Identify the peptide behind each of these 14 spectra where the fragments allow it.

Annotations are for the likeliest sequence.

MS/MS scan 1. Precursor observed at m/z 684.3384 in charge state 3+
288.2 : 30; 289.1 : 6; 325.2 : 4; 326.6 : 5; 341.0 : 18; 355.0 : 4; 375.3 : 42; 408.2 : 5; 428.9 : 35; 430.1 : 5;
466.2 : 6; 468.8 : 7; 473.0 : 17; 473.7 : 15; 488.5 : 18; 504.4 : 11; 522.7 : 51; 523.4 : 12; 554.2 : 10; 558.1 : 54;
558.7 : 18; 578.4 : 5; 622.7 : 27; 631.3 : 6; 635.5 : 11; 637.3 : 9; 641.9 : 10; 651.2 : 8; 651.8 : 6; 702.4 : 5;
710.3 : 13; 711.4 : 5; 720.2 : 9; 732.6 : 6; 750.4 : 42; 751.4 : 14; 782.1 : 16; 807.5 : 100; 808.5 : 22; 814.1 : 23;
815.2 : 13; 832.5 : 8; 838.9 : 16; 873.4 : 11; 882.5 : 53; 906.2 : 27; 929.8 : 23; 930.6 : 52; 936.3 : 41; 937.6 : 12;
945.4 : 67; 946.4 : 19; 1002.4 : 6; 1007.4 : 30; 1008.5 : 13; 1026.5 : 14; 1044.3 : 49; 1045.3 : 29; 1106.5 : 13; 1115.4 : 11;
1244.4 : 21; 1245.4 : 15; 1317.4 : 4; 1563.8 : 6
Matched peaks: [(288.2, "y2 +IR"), (375.3, "y3 +S"), (488.5, "y4 +L"), (635.5, "y5 +M(ox)"), (750.4, "y6 +D"), (807.5, "y7 +G"), (936.3, "y8 +E"), (468.8, "y8(2+)"), (1007.4, "y9 +A"), (504.4, "y9(2+)"), (1106.5, "y10 +V"), (906.2, "y16(2+)"), (945.4, "b8"), (1044.3, "b9 +V"), (522.7, "b9(2+)"), (1115.4, "b10 +A"), (558.1, "b10(2+)"), (1244.4, "b11 +E"), (622.7, "b11(2+)"), (1563.8, "b14 +GDM(ox)"), (838.9, "b15(2+) +L"), (882.5, "b16(2+) +S"), (1026.5, "b9-H2O"), (873.4, "b16-H2O(2+)"), (554.2, "y10(2+) or a5"), (751.4, "y6 M+1"), (808.5, "y7 M+1"), (946.4, "b8 M+1"), (1008.5, "y9 M+1"), (1045.3, "b9 M+1"), (1245.4, "b11 M+1")]
Rank 1: (ac)-VVEDPSYIVAEGDM(ox)LSIR, probability 0.55
Observed mass: 2049.993 Da

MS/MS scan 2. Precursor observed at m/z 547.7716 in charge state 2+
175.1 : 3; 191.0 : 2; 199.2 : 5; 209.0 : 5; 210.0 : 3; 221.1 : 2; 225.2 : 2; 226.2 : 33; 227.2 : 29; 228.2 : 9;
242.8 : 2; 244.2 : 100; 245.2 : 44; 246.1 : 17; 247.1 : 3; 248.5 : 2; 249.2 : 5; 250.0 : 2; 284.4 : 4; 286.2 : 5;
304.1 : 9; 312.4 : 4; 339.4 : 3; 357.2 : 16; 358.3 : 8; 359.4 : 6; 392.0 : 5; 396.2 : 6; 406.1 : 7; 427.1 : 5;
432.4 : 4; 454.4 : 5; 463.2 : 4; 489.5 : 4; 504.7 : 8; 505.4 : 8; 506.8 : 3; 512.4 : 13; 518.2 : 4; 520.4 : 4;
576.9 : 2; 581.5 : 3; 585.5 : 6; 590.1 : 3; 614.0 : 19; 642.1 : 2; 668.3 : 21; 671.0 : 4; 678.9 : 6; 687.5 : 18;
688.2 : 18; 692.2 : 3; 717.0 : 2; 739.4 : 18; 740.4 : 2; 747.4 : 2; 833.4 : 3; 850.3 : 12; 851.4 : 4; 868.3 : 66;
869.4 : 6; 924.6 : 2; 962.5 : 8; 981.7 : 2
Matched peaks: [(505.4, "y4"), (668.3, "y5 +Y"), (739.4, "y6 +A"), (868.3, "y7 +E"), (833.4, "b7"), (962.5, "b8 +Q(deam)"), (244.2, "y2-H2O"), (850.3, "y7-H2O"), (687.5, "b6-H2O"), (199.2, "a2"), (740.4, "y6 M+1"), (869.4, "y7 M+1")]
Rank 1: IIEAYDKQ(deam)N, probability 0.80; alternatively IIEAYDKQN(deam), probability 0.20
The peaks do not settle the modification site.
Observed mass: 1093.529 Da

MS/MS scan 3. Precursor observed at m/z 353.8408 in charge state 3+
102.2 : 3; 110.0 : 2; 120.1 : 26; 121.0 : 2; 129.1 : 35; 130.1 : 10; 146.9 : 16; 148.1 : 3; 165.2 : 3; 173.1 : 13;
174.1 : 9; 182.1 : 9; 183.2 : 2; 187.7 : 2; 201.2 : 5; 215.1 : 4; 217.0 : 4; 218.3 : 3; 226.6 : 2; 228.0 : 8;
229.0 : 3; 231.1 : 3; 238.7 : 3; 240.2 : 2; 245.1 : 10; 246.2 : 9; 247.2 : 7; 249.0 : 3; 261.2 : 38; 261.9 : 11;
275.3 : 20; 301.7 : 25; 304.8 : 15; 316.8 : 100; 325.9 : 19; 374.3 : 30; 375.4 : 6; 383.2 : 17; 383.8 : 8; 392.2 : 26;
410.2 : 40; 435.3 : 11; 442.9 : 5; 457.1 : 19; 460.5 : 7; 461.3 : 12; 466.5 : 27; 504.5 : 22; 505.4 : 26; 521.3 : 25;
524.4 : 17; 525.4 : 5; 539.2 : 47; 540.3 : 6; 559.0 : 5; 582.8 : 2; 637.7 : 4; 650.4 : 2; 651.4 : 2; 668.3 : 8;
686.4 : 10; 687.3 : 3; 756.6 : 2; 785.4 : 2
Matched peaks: [(275.3, "y2 +KK"), (374.3, "y3 +V"), (187.7, "y3(2+)"), (261.2, "y4(2+) +F"), (650.4, "y5 +E"), (325.9, "y5(2+)"), (383.2, "y6(2+) +D"), (301.7, "y7(3+) +H"), (410.2, "b3 +(fo)-EHD"), (539.2, "b4 +E"), (686.4, "b5 +F"), (785.4, "b6 +V"), (457.1, "b7(2+) +K"), (129.1, "y1-H2O"), (316.8, "y5-H2O(2+)"), (392.2, "b3-H2O"), (668.3, "b5-H2O"), (521.3, "y4 or b4-H2O"), (120.1, "imm F"), (375.4, "y3 M+1"), (540.3, "b4 M+1"), (687.3, "b5 M+1")]
Rank 1: (fo)-EHDEFVKK, probability 0.90
Theoretical neutral mass: 1058.5033 Da | Error: -2.5 ppm | Intensity explained: 61% | Observed mass: 1058.501 Da

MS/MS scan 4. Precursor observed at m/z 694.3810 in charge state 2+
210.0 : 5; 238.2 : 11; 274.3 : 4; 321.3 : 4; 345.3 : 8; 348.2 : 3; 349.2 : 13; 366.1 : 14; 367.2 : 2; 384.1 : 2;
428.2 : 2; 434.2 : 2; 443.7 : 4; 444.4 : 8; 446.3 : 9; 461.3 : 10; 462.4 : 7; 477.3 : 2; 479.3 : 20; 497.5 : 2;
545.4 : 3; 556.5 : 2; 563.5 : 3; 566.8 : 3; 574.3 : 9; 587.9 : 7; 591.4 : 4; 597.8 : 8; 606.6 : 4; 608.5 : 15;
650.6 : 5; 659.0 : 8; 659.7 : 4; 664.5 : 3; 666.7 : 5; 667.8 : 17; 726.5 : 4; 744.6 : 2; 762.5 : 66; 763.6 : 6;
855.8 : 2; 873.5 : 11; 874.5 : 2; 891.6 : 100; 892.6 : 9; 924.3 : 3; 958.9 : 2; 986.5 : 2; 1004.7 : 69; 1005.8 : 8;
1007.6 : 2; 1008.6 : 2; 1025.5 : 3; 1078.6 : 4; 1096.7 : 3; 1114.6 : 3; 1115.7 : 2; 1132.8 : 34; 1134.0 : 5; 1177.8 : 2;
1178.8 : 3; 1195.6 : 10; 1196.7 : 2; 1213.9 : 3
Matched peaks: [(274.3, "y2 +VR"), (345.3, "y3 +A"), (446.3, "y4 +T"), (574.3, "y5 +Q"), (762.5, "y7 +ST"), (891.6, "y8 +E"), (1004.7, "y9 +L"), (1132.8, "y10 +K"), (497.5, "b4"), (1213.9, "b11"), (556.5, "y5-H2O"), (873.5, "y8-H2O"), (986.5, "y9-H2O"), (238.2, "b2-H2O"), (366.1, "b3-H2O"), (479.3, "b4-H2O"), (608.5, "b5-H2O"), (1025.5, "b9-H2O"), (1096.7, "b10-H2O"), (1195.6, "b11-H2O"), (763.6, "y7 M+1"), (892.6, "y8 M+1"), (1005.8, "y9 M+1"), (1134.0, "y10 M+1")]
Rank 1: (ac)-VNKLESTQTAVR, probability 0.85
Theoretical neutral mass: 1386.7467 Da | Error: +0.5 ppm | Intensity explained: 71% | Observed mass: 1386.747 Da

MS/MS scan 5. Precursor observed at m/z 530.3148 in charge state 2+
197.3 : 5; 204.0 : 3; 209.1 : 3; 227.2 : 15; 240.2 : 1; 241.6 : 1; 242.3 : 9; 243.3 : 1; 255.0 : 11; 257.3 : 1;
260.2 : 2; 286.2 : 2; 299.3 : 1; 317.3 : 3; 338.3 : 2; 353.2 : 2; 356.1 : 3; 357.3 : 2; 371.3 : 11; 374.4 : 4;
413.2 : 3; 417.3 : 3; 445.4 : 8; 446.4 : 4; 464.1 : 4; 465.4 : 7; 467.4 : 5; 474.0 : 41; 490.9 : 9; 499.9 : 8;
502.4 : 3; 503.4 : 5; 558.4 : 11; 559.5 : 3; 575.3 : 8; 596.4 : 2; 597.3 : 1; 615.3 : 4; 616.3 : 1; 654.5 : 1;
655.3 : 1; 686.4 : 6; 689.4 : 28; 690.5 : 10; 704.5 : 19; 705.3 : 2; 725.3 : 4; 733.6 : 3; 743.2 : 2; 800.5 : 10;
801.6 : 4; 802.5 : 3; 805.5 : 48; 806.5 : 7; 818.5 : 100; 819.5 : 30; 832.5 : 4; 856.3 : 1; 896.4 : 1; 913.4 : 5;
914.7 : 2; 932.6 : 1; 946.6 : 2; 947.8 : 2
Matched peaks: [(374.4, "y3 +NIK"), (445.4, "y4 +A"), (558.4, "y5 +L"), (689.4, "y6 +M"), (818.5, "y7 +Q(deam)"), (946.6, "y8 +K"), (474.0, "y8(2+)"), (242.3, "b2 +IK"), (371.3, "b3 +Q(deam)"), (502.4, "b4 +M"), (615.3, "b5 +L"), (686.4, "b6 +A"), (800.5, "b7 +N"), (913.4, "b8 +I"), (559.5, "y5 M+1"), (616.3, "b5 M+1"), (690.5, "y6 M+1"), (819.5, "y7 M+1"), (947.8, "y8 M+1")]
Rank 1: IKQ(deam)MLANIK, probability 0.99
Theoretical neutral mass: 1058.6158 Da | Error: -0.7 ppm | Intensity explained: 57% | Observed mass: 1058.615 Da

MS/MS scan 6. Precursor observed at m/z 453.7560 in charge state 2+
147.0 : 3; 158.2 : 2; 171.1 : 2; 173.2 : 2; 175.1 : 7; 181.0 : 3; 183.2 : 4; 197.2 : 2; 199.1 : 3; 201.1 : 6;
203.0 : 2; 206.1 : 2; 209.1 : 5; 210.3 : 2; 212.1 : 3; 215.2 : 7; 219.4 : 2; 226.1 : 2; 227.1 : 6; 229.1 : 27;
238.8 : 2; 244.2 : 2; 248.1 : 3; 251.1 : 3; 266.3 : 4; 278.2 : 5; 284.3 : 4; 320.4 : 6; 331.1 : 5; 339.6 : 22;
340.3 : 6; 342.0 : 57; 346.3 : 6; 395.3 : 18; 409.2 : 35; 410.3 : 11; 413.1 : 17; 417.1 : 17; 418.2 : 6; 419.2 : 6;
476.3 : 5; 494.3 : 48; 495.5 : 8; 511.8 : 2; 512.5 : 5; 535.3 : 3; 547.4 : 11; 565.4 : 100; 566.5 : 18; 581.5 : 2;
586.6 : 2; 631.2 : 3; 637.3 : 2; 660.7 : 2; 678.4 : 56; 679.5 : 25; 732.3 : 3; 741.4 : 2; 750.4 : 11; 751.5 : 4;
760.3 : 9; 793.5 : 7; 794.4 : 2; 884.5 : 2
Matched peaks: [(147.0, "y1 +K"), (418.2, "y3 +RN(deam)"), (565.4, "y4 +F"), (678.4, "y5 +L"), (339.6, "y5(2+)"), (229.1, "b2 +DI"), (342.0, "b3 +L"), (760.3, "b6 +FRN(deam)"), (201.1, "a2"), (732.3, "a6"), (566.5, "y4 M+1"), (679.5, "y5 M+1")]
Rank 1: DILFRN(deam)K, probability 0.90
Theoretical neutral mass: 905.4971 Da | Error: +0.4 ppm | Intensity explained: 51% | Observed mass: 905.497 Da

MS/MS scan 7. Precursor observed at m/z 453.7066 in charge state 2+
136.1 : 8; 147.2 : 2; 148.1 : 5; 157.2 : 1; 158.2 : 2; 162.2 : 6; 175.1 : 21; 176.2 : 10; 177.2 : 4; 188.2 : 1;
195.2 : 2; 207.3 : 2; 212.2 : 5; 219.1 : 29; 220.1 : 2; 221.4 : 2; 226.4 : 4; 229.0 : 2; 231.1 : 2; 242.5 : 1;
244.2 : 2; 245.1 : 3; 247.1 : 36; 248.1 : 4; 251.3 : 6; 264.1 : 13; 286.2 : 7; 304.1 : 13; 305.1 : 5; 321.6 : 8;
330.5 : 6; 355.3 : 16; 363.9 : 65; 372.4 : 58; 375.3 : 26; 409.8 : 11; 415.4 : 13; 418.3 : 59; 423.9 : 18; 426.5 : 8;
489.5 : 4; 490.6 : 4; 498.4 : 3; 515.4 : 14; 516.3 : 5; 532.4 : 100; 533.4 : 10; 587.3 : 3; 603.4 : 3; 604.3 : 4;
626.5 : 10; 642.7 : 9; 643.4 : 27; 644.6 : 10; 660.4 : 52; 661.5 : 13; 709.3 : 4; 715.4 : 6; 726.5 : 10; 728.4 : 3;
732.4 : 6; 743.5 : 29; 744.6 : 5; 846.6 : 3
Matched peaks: none made
Rank 1: unidentified
Observed mass: 905.399 Da

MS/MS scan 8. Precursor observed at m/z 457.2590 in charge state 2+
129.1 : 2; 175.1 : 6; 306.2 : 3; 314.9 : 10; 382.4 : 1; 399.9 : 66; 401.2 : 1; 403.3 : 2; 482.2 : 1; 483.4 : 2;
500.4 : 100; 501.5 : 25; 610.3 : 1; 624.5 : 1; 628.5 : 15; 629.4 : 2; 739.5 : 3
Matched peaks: [(175.1, "y1 +R"), (403.3, "y3 +VQ(deam)"), (500.4, "y4 +P"), (628.5, "y5 +K"), (314.9, "y5(2+)"), (399.9, "y7(2+) +GL"), (739.5, "b7"), (501.5, "y4 M+1"), (629.4, "y5 M+1")]
Rank 1: DGLKPVQ(deam)R, probability 0.95
Theoretical neutral mass: 912.5029 Da | Error: +0.6 ppm | Intensity explained: 95% | Observed mass: 912.503 Da

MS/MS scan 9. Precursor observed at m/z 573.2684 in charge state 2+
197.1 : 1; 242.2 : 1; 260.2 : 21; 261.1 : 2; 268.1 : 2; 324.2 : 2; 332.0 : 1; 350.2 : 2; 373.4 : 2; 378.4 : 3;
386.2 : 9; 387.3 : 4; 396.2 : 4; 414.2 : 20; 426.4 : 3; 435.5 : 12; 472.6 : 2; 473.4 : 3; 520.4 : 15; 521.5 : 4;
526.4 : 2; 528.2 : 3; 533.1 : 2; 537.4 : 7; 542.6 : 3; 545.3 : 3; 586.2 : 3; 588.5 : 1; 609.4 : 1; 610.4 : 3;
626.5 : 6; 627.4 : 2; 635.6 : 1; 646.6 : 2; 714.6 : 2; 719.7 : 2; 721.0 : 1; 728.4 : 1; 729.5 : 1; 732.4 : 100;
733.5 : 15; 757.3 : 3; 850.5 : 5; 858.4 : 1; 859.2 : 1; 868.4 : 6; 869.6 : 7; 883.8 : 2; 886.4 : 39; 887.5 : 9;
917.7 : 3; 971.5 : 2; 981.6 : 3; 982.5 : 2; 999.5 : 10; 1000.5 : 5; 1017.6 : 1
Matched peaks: [(260.2, "y2 +IK"), (520.4, "y4 +ME"), (732.4, "y6 +PD"), (869.6, "y7 +H"), (435.5, "y7(2+)"), (414.2, "b3 +(fo)-TFH"), (626.5, "b5 +PD"), (757.3, "b6 +M"), (886.4, "b7 +E"), (999.5, "b8 +I"), (396.2, "b3-H2O"), (868.4, "b7-H2O"), (981.6, "b8-H2O"), (386.2, "a3"), (521.5, "y4 M+1"), (627.4, "b5 M+1"), (733.5, "y6 M+1"), (887.5, "b7 M+1"), (982.5, "b8-H2O M+1"), (1000.5, "b8 M+1")]
Rank 1: (fo)-TFHPDMEIK, probability 0.90
Theoretical neutral mass: 1144.5223 Da | Error: -0.0 ppm | Intensity explained: 78% | Observed mass: 1144.522 Da

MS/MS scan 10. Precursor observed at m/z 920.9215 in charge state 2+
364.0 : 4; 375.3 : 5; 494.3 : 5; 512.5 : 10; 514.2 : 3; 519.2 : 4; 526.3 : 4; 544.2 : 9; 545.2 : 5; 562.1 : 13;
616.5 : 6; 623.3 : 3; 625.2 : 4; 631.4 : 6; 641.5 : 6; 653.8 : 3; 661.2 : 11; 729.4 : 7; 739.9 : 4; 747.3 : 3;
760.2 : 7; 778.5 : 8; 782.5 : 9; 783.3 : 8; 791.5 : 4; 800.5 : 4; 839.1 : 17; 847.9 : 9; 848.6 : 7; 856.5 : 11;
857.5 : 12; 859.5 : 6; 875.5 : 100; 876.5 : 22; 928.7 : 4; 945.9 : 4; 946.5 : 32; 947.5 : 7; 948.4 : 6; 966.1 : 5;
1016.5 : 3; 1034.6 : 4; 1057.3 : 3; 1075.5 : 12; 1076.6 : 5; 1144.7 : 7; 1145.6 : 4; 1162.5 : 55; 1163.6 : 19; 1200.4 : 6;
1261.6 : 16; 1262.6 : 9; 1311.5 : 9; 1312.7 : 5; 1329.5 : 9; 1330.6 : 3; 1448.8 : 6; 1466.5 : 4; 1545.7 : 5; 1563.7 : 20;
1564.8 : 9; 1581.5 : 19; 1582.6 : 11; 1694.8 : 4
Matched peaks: [(375.3, "y3 +N(deam)LK"), (512.5, "y4 +H"), (641.5, "y5 +E"), (778.5, "y6 +H"), (875.5, "y7 +P"), (946.5, "y8 +A"), (1075.5, "y9 +E"), (1162.5, "y10 +S"), (1261.6, "y11 +V"), (631.4, "y11(2+)"), (1564.8, "y14 +SSE"), (856.5, "y15(2+) +F"), (364.0, "b3 +EFS"), (1329.5, "b12"), (1466.5, "b13 +H"), (1581.5, "b14 +N(deam)"), (494.3, "y4-H2O"), (623.3, "y5-H2O"), (857.5, "y7-H2O"), (1144.7, "y10-H2O"), (1311.5, "b12-H2O"), (1448.8, "b13-H2O"), (1563.7, "b14-H2O"), (876.5, "y7 M+1"), (947.5, "y8 M+1"), (1076.6, "y9 M+1"), (1163.6, "y10 M+1"), (1262.6, "y11 M+1"), (1330.6, "b12 M+1"), (1582.6, "b14 M+1")]
Rank 1: EFSSEVSEAPHEHN(deam)LK, probability 0.99
Theoretical neutral mass: 1839.8275 Da | Error: +0.5 ppm | Intensity explained: 69% | Observed mass: 1839.828 Da

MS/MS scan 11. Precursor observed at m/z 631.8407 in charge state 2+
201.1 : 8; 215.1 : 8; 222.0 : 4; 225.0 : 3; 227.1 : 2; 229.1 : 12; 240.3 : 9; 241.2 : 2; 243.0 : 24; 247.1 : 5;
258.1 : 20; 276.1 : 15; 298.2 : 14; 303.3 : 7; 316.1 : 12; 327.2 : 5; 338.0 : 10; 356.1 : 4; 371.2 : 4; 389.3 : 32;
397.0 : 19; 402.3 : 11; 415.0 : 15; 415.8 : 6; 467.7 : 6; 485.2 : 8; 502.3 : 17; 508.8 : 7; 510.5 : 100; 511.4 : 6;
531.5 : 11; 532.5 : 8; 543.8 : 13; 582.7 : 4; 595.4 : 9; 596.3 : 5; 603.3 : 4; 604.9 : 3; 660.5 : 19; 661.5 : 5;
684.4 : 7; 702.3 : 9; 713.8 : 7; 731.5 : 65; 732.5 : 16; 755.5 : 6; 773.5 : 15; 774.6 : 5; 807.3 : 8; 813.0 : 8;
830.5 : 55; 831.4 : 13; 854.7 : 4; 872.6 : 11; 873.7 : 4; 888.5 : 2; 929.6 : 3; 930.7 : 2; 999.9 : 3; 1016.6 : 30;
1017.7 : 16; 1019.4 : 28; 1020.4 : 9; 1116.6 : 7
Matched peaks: [(303.3, "y2 +RK"), (402.3, "y3 +V"), (531.5, "y4 +E"), (660.5, "y5 +E"), (731.5, "y6 +A"), (830.5, "y7 +V"), (929.6, "y8 +V"), (1016.6, "y9 +S"), (582.7, "y10(2+) +F"), (247.1, "b2 +(ac)-GF"), (603.3, "b6"), (1116.6, "b10"), (229.1, "b2-H2O"), (316.1, "b3-H2O"), (661.5, "y5 M+1"), (831.4, "y7 M+1"), (930.7, "y8 M+1"), (1017.7, "y9 M+1")]
Rank 1: (ac)-GFSVVAEEVRK, probability 0.85
Theoretical neutral mass: 1261.6667 Da | Error: +0.2 ppm | Intensity explained: 35% | Observed mass: 1261.667 Da

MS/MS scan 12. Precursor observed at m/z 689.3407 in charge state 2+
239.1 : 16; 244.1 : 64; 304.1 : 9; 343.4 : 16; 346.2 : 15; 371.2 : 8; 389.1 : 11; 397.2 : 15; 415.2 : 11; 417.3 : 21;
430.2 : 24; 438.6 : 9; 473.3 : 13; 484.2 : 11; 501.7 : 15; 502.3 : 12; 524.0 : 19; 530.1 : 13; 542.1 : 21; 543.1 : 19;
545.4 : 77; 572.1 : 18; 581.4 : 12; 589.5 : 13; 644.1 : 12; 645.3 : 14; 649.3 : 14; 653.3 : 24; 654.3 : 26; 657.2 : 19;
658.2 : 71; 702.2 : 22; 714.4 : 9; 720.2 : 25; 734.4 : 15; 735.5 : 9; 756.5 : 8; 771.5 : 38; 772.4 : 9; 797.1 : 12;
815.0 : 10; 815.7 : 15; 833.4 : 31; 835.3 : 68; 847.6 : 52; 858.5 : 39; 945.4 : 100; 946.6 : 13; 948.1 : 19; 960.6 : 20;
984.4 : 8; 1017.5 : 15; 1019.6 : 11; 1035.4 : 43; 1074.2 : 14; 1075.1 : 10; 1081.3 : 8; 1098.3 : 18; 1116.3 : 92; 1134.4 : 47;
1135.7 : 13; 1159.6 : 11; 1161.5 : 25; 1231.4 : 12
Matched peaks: [(244.1, "y2 +PK"), (430.2, "y4 +SV"), (545.4, "y5 +D"), (658.2, "y6 +L"), (771.5, "y7 +L"), (858.5, "y8 +S"), (945.4, "y9 +S"), (473.3, "y9(2+)"), (1161.5, "y11 +SE"), (581.4, "y11(2+)"), (304.1, "b3 +N(deam)TS"), (720.2, "b7"), (833.4, "b8 +L"), (1035.4, "b10 +DS"), (1134.4, "b11 +V"), (1231.4, "b12 +P"), (702.2, "b7-H2O"), (1116.3, "b11-H2O"), (772.4, "y7 M+1"), (946.6, "y9 M+1")]
Rank 1: N(deam)TSESSLLDSVPK, probability 0.99
Theoretical neutral mass: 1376.6671 Da | Error: -0.2 ppm | Intensity explained: 52% | Observed mass: 1376.667 Da

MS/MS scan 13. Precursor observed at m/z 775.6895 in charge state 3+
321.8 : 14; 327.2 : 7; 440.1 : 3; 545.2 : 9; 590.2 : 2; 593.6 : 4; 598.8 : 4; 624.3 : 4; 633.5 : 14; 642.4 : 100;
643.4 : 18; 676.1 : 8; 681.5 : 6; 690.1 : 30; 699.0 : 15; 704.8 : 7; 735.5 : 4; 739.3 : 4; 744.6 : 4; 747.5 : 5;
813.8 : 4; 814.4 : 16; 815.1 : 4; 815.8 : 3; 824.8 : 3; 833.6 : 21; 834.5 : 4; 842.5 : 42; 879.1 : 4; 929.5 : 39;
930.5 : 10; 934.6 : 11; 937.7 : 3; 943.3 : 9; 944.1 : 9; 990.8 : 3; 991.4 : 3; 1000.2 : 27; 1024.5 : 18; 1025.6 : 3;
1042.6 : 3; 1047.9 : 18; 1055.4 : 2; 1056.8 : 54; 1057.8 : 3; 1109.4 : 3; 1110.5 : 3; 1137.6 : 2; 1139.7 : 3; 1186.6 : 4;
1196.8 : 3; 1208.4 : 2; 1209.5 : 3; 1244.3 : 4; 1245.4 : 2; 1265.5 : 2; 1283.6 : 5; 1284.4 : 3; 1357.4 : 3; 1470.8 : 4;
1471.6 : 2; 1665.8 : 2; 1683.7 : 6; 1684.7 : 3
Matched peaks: [(545.2, "y5"), (321.8, "y6(2+) +P"), (814.4, "y8 +GD"), (929.5, "y9 +D"), (1042.6, "y10 +I"), (1186.6, "y12 +GS"), (879.1, "y17(2+)"), (943.3, "y18(2+) +E"), (1000.2, "y19(2+) +I"), (1056.8, "y20(2+) +L"), (327.2, "b3 +NVL"), (440.1, "b4 +I"), (1024.5, "b9"), (598.8, "b11(2+) +N(deam)G"), (1283.6, "b12 +S"), (699.0, "b13(2+) +I"), (1683.7, "b16 +DGD"), (842.5, "b16(2+)"), (739.3, "y7-H2O"), (934.6, "y18-H2O(2+)"), (1265.5, "b12-H2O"), (633.5, "b12-H2O(2+)"), (690.1, "b13-H2O(2+)"), (747.5, "b14-H2O(2+)"), (1665.8, "b16-H2O"), (833.6, "b16-H2O(2+)"), (642.4, "y6 or b12(2+)"), (1047.9, "y20-NH3(2+) or y20-H2O(2+)"), (930.5, "y9 M+1"), (1025.6, "b9 M+1"), (1284.4, "b12 M+1"), (1684.7, "b16 M+1")]
Rank 1: NVLIEM(ox)HGNN(deam)GSIDGDPPAAMR, probability 0.80; alternatively NVLIEM(ox)HGN(deam)NGSIDGDPPAAMR, probability 0.10; alternatively NVLIEMH(ox)GNN(deam)GSIDGDPPAAMR, probability 0.05
The peaks do not settle the modification site.
Observed mass: 2324.047 Da

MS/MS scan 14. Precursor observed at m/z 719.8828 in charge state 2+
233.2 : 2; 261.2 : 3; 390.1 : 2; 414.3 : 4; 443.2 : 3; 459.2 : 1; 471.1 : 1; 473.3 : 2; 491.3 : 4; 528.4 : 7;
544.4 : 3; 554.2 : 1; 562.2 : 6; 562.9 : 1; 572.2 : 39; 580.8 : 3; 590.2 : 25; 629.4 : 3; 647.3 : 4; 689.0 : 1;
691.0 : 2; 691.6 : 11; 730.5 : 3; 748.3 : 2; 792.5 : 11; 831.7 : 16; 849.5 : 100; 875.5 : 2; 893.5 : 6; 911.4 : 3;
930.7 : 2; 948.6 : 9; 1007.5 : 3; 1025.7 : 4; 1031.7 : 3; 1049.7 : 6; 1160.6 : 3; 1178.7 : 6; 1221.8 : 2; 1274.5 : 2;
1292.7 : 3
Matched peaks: [(414.3, "y4"), (528.4, "y5 +N"), (691.6, "y6 +Y"), (792.5, "y7 +T"), (849.5, "y8 +G"), (948.6, "y9 +V"), (1049.7, "y10 +T"), (1178.7, "y11 +E"), (261.2, "b2 +FI"), (491.3, "b4 +ET"), (748.3, "b7 +VGT"), (911.4, "b8 +Y"), (1025.7, "b9 +N"), (1292.7, "b12 +PVA"), (1031.7, "y10-H2O"), (1160.6, "y11-H2O"), (580.8, "y11-H2O(2+)"), (473.3, "b4-H2O"), (572.2, "b5-H2O"), (629.4, "b6-H2O"), (730.5, "b7-H2O"), (893.5, "b8-H2O"), (1007.5, "b9-H2O"), (233.2, "a2"), (590.2, "y11(2+) or b5")]
Rank 1: FIETVGTYNPVAK, probability 0.99
Theoretical neutral mass: 1437.7504 Da | Error: +0.5 ppm | Intensity explained: 84% | Observed mass: 1437.751 Da

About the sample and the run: Sample species: Bacillus subtilis subsp. subtilis str. 168. For digestion, trypsin was used. Measured on Q Exactive Plus. Low-resolution MS/MS; allow 0.5 m/z on fragment masses.